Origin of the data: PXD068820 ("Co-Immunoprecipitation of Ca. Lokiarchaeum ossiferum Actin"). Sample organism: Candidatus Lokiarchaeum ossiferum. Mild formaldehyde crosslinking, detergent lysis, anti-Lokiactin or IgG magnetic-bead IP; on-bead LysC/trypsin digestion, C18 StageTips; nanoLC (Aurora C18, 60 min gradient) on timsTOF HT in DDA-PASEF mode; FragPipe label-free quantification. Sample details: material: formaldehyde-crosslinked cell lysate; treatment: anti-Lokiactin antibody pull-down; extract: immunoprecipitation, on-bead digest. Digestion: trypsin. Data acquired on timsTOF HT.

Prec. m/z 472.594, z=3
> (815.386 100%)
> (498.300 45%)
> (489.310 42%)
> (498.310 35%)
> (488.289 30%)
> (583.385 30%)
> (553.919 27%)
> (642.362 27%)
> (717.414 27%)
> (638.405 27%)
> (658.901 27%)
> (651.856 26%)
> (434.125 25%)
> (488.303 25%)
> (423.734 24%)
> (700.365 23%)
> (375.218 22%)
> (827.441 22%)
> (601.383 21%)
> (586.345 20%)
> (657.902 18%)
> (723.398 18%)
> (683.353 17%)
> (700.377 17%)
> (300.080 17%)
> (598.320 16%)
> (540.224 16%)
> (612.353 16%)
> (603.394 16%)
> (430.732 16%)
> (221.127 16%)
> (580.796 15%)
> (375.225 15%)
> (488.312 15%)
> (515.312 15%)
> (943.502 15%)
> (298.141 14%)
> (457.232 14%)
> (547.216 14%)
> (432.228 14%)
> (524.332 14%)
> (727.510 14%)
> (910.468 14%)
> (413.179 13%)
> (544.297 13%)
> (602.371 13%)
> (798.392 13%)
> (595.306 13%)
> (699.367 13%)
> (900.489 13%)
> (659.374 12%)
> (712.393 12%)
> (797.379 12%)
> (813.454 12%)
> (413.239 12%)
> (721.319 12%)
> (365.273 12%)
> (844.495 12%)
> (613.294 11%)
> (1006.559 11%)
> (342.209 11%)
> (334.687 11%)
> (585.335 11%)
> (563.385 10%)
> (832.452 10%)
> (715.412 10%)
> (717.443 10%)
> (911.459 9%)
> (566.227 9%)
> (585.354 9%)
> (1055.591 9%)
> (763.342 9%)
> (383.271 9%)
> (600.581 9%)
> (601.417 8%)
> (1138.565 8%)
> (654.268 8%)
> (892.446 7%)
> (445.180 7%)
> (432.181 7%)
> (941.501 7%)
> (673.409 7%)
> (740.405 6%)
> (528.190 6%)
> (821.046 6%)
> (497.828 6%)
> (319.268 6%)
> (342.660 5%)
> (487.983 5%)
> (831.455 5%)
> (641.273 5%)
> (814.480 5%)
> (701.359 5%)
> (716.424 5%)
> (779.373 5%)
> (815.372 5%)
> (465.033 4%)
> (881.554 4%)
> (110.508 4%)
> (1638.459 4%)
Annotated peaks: 375.225 is y3 +DIK; 488.312 is y4 +L; 601.383 is y5 +L; 716.424 is y6 +D; 831.455 is y7 +D; 383.271 is b3 +RIL; 498.300 is b4 +D; 585.335 is b5 +S; 700.365 is b6 +D; 815.386 is b7 +D; 583.385 is y5-H2O; 365.273 is b3-H2O; 797.379 is b7-H2O; 910.468 is b8-H2O; 911.459 is b8-NH3; 1138.565 is b10-H2O; 457.232 is int DDLL
Top hit: RILDSDDLLDIK, 0.99
PTMs: none
Chemical formula: C61H106N16O22
Theoretical neutral mass: 1414.7668 Da
Backbone bonds with an ion: 7 of 11
Protein: Dihydrolipoyl dehydrogenase (NEF87_001197, A0ABY6HN38)
Position in protein: 170-181
Protein's organism: Candidatus Lokiarchaeum
Measured neutral mass: 1414.760 Da
Cleavage: one end was not made by the enzyme